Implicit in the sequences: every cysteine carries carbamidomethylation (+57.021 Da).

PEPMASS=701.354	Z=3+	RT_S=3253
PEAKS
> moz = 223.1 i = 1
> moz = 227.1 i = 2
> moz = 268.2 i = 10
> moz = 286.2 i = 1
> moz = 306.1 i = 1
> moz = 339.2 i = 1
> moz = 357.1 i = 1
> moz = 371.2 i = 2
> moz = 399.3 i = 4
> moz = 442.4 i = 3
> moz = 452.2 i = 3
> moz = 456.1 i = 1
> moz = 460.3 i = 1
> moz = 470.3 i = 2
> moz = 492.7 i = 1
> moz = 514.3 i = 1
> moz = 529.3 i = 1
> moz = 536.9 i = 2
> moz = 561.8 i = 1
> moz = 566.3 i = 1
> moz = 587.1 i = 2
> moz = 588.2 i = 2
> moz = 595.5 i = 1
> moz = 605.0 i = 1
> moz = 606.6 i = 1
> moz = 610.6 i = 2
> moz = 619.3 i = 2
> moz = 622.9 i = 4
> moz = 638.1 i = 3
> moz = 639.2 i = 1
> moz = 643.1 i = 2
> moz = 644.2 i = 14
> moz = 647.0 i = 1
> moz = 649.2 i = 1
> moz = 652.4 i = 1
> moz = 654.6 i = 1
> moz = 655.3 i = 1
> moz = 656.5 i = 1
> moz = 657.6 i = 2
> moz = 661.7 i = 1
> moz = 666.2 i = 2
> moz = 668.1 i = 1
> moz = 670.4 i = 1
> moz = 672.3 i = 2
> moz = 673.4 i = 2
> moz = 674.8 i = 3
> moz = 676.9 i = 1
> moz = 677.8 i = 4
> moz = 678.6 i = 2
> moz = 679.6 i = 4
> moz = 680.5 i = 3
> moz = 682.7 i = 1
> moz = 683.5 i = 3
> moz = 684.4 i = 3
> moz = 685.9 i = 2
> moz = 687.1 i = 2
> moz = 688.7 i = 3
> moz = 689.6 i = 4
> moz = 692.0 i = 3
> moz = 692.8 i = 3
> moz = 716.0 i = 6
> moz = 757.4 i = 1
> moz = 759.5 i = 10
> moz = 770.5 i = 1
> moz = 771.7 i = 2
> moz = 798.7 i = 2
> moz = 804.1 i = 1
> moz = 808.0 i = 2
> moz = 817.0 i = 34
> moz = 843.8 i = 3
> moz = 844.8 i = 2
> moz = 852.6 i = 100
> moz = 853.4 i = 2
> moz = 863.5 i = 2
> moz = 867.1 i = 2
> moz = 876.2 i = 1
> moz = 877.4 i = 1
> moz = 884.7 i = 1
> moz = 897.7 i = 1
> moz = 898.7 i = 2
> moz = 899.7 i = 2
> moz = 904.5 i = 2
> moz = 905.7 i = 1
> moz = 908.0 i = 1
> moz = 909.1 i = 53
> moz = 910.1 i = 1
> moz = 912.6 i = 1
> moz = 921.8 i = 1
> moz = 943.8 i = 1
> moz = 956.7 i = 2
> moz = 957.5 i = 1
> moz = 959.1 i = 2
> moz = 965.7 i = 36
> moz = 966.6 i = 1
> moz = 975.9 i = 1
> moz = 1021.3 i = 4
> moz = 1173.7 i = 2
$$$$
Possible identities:
#1 ATLLADSADSYSHFYTVLK, 99%
Modifications: none; Calculated monoisotopic mass: 2101.0368 Da; Share of listed intensity explained: 65%; Backbone bonds with an ion: 7 of 18; Source protein: Ribosomal protein S9 (Tb08.28F14.630, Q57W62); Protein positions: 257-275; Order taken from the database: A1-T2, A8-D9, S10-K19
Fragment annotation:
268.2	b3-H2O
371.2	a4
399.3	b4
452.2	b5-H2O
622.9	y10(2+)
644.2	y17(3+)
672.3	b7
716.0	y12(2+)
759.5	y13(2+)
817.0	y14(2+)
852.6	y15(2+)
863.5	b16-H2O(2+)
909.1	y16(2+)
965.7	y17(2+)

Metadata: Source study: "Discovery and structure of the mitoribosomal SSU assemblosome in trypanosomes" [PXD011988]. Derived from Trypanosoma brucei brucei TREU927. Sample conditions: strain: TREU927; material: affinity-purified mitoribosomal small subunit assembly intermediate. Proteins were cut into peptides with trypsin. Acquired on LTQ Orbitrap Elite. Fragments were measured at unit resolution, so match them within 0.5 m/z.